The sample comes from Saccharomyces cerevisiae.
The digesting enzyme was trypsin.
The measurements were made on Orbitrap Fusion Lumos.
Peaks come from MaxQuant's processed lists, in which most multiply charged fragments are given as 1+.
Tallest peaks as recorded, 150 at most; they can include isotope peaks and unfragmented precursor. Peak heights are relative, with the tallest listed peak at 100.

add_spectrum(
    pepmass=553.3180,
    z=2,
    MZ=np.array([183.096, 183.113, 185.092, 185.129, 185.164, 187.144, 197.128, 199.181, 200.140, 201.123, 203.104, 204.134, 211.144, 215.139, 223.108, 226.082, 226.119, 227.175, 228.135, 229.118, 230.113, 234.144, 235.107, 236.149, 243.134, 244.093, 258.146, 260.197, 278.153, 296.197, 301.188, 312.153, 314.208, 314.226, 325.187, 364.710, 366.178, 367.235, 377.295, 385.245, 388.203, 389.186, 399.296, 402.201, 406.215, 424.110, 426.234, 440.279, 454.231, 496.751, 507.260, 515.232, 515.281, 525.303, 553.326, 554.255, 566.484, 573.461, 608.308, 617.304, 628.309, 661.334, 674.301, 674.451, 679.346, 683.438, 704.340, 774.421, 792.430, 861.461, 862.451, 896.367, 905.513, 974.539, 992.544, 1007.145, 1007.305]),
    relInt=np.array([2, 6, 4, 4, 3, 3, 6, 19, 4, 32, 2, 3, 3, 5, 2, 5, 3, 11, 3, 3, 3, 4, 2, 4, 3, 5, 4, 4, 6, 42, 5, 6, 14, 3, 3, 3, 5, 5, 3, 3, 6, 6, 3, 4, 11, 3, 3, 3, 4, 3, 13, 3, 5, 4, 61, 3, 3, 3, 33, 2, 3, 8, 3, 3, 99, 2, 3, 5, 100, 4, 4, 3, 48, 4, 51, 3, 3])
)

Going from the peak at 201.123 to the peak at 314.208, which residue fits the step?
The match is leucine or isoleucine (L/I): gap 113.085, residue mass 113.084.

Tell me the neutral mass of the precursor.
Take the m/z, subtract 1.00728, multiply what remains by 2, and you get 1104.621 Da.

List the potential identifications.
ISIIATTQMK
Match probability: 0.99
Lower-ranked matches: none close

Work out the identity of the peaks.
278.153 y2; 406.215 y3; 507.260 y4; 608.308 y5; 679.346 y6; 792.430 y7; 905.513 y8; 992.544 y9; 201.123 b2; 314.208 b3; 389.186 y3-NH3; 661.334 y6-H2O; 774.421 y7-H2O; 388.203 y7-NH3++; 974.539 y9-H2O; 183.113 b2-H2O; 296.197 b3-H2O; 185.092 TT-H2O internal; 185.129 IA internal; 199.181 II-CO internal; 203.104 TT internal; 227.175 II internal; 230.113 TQ internal; 385.245 SIIA internal; 402.201 ATTQ internal

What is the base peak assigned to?
The peak at m/z 792.430 belongs to y7, i.e. the last 7 residues (IATTQMK), charge 1+.

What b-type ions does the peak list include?
b2 and b3.